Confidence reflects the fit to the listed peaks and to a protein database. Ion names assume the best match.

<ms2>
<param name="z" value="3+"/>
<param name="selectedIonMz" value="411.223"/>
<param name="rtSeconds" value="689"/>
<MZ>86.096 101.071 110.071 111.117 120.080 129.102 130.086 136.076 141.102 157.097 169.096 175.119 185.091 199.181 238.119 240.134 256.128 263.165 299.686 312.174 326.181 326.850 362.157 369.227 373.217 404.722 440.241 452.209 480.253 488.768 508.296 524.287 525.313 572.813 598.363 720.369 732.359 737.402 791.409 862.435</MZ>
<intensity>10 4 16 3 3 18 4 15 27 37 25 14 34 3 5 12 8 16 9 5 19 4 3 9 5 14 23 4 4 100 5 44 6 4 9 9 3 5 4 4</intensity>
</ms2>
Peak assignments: 141.102 (internal PA-CO); 157.097 (a2); 169.096 (internal PA); 175.119 (y1); 185.091 (b2); 238.119 (b3-H2O); 240.134 (internal APA); 256.128 (b3); 263.165 (y4++); 326.181 (y9+++); 369.227 (y3); 404.722 (y7++); 440.241 (y8++); 452.209 (internal PAAPD); 480.253 (y9-NH3++); 488.768 (y9++); 508.296 (y4-NH3); 524.287 (y10++); 572.813 (y11++); 720.369 (y6-NH3); 737.402 (y6); 791.409 (y7-NH3)
Sequence: SPAPAAPDRPPR [0.99]
Modifications: none; Elemental formula: C53H86N18O16; Calculated mass: 1230.6469 Da; Matched intensity: 77%; Bonds covered: 9 of 11; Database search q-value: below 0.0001; Source protein: Cytoplasmic 60S subunit biogenesis factor ZNF622 (ZNF622, A0A8P0THT0); Position in protein: 157-168; Measured neutral mass: 1230.647 Da; Order not shown by the fragments: P7-D8

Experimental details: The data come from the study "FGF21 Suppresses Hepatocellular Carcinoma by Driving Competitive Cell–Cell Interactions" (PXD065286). The sample was taken from Canis lupus familiaris. Sample details: strain: MDCK; material: cells; genotype: FLAG-tagged ASK1 stable expression with tetracycline-inducible Scrib shRNA; extract: biotin switch, anti-FLAG immunoprecipitation of ASK1, trypsin digest. The protease used was trypsin. MS/MS acquired on Q Exactive.